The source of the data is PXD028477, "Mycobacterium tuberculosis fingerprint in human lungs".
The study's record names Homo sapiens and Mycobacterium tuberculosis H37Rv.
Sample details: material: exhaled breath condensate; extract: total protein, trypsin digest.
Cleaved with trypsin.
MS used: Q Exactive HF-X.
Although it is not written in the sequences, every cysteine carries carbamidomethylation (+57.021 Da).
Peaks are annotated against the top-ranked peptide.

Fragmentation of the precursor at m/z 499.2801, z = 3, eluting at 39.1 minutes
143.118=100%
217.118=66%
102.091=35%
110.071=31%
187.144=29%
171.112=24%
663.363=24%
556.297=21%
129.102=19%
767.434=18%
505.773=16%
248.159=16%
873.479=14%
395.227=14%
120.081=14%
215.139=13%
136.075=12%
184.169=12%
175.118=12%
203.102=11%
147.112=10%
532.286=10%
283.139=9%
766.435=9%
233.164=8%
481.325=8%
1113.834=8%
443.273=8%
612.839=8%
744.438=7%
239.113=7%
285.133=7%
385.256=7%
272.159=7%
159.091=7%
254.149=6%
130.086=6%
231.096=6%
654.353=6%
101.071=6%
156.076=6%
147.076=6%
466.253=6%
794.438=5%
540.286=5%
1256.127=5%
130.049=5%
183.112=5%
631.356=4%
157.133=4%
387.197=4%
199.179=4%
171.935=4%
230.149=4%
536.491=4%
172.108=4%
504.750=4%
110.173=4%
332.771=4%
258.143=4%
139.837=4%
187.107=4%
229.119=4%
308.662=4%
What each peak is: y1 (147.112); y2 (248.159); y3 (395.227); y4 (532.286); y5 (631.356); y6 (744.438); y7 (873.479); y8++ (505.773); y9++ (556.297); y10++ (612.839); y11++ (663.363); b2 (171.112); b3 (272.159); y1-H2O (129.102); y1-NH3 (130.086); y2-H2O (230.149); y11-H2O++ (654.353); b3-H2O (254.149); a2 (143.118); internal LT-CO (187.144); internal LT (215.139); internal TH (239.113); internal HF (285.133); imm. H (110.071); imm. F (120.081)
Assignment: GLTLTHELVHFTK - 99%
Mods: none; Chemical formula: C69H110N18O19; Theoretical neutral mass: 1494.8195 Da; Error: -0.7 ppm; Intensity explained: 55%; Protein: Cyclopropane mycolic acid synthase 3 (pcaA, P9WPB3); Protein's organism: Mycobacterium tuberculosis; Order taken from the database: G1-L2